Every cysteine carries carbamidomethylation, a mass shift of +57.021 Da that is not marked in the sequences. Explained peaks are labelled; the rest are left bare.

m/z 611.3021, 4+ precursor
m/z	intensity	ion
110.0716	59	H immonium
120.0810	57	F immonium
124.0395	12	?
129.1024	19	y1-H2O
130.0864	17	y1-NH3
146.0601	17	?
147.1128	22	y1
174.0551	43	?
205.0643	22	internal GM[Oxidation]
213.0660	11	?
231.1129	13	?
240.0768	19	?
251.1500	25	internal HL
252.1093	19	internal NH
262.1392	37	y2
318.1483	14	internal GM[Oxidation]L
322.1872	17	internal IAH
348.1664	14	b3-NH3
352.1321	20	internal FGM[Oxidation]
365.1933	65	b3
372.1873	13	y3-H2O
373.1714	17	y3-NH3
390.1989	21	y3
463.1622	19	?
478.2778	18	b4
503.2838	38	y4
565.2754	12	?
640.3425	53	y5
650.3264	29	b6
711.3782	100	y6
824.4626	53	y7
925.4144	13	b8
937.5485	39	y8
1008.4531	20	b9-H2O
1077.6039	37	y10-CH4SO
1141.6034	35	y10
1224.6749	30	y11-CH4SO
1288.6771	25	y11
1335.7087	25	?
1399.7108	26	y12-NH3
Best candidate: INHLGDW[Dioxidation]GTQFGM[Oxidation]LIAHLQDK
Match confidence: more likely than not
Other possibilities: LNHLGDW[Dioxidation]GTQFGM[Oxidation]LIAHLQDK, less likely
The sequence fits with Ile and with Leu.
Neutral mass: 2441.179 Da

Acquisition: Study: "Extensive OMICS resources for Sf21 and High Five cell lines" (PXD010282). Species in the dataset: Spodoptera frugiperda and Trichoplusia ni. Experimental condition: strain: Sf21; material: cells; extract: tryptic peptides, high pH reversed-phase prefractionated; method: MaxQuant Andromeda peak list, HCD FTMS. The peptides come from proteins digested with trypsin. Peaks come from MaxQuant's processed lists, in which most multiply charged fragments are given as 1+.